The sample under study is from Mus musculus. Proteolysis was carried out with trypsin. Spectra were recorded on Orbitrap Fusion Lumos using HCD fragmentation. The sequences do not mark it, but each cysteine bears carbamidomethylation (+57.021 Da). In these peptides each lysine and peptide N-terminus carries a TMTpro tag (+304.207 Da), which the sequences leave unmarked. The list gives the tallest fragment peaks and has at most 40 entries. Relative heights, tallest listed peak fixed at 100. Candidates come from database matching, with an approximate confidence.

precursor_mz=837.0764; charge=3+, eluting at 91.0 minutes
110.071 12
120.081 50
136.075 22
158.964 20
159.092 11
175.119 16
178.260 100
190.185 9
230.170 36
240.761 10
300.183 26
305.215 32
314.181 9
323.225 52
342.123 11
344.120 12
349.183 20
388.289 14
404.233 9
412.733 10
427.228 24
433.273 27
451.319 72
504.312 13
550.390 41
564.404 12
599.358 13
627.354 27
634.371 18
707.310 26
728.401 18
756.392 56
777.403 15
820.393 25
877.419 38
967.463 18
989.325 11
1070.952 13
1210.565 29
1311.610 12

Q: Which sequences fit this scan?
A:
* QGHEPPTFTGWFLGWDSSR [99%]

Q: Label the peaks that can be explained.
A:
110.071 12 H immonium
120.081 50 F immonium
136.075 22 n/a
158.964 20 n/a
159.092 11 W immonium
175.119 16 y1
178.260 100 n/a
190.185 9 n/a
230.170 36 n/a
240.761 10 n/a
300.183 26 n/a
305.215 32 tag ion
314.181 9 b3++
323.225 52 n/a
342.123 11 n/a
344.120 12 n/a
349.183 20 y3
388.289 14 n/a
404.233 9 n/a
412.733 10 n/a
427.228 24 b5++
433.273 27 b1
451.319 72 n/a
504.312 13 n/a
550.390 41 n/a
564.404 12 n/a
599.358 13 a3
627.354 27 b3
634.371 18 n/a
707.310 26 y6
728.401 18 a4
756.392 56 b4
777.403 15 n/a
820.393 25 y7
877.419 38 y15++
967.463 18 y8
989.325 11 n/a
1070.952 13 n/a
1210.565 29 y10
1311.610 12 y11

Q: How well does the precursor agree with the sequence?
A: The theoretical m/z is 837.0788, which gives an error of -2.9 ppm.

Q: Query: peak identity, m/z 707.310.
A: At m/z 707.310 the ion is y6, which denotes the last 6 residues (GWDSSR), charge 1+.

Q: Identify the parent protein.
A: Scinderin (Scin, Q60604), residues 696 to 714.